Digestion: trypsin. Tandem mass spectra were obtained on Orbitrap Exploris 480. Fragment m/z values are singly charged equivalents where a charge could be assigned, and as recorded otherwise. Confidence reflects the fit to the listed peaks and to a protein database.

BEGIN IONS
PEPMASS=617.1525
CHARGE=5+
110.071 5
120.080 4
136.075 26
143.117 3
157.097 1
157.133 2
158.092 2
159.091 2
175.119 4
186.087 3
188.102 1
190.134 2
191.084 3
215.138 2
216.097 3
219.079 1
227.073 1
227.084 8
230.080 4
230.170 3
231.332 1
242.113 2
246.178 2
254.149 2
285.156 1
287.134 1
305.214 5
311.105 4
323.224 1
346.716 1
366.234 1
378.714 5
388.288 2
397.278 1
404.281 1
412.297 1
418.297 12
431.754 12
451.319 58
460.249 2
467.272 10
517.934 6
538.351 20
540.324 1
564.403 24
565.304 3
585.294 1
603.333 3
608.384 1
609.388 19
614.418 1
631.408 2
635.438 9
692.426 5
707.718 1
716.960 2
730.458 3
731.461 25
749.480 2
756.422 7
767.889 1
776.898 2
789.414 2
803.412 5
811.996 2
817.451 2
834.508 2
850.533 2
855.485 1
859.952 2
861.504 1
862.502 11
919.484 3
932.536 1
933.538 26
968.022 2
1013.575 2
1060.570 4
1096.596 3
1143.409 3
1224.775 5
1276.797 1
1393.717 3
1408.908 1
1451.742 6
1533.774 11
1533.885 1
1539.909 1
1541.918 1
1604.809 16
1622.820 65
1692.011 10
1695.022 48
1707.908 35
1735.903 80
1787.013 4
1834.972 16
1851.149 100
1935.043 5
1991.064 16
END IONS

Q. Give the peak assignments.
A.
  451.319 y1 +K[TMTpro]
  564.403 y2 +L
  635.438 y3 +A
  749.480 y4 +N
  850.533 y5 +T
  730.458 y12²⁺
  418.297 b1 +[TMTpro]-I
  614.418 b3 +PV
  1013.575 b6 +FHD
  1393.717 b9 +DQH
  517.934 b11³⁺ +GT
  1622.820 b12 +A
  1735.903 b13 +I
  1834.972 b14 +V
  1991.064 b16 +VG
  1533.774 b11-H2O
  767.889 b11-NH3²⁺
  1604.809 b12-H2O
  1707.908 a13
  157.097 int(VG)
  158.092 int(NA-CO)
  186.087 int(NA)
  188.102 int(TN-CO)
  215.138 int(IT)
  216.097 int(TN)
  285.156 int(VGAG)
  287.134 int(TNA)
  110.071 imm H
  120.080 imm F
  305.214 cleaved tag

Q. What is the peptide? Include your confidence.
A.
1. [TMTpro]-IPVFHDDQHGTAIVVGAGITNALK[TMTpro]: 0.99

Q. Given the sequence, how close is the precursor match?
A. Expected m/z 617.1526; deviation -0.2 ppm.

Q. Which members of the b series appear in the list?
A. b1, b3, b6, b9, b11, b12, b13, b14 and b16.

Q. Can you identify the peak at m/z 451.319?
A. For m/z 451.319, the assignment is y1: the last residue (K), charge 1+.

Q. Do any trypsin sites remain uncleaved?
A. None present.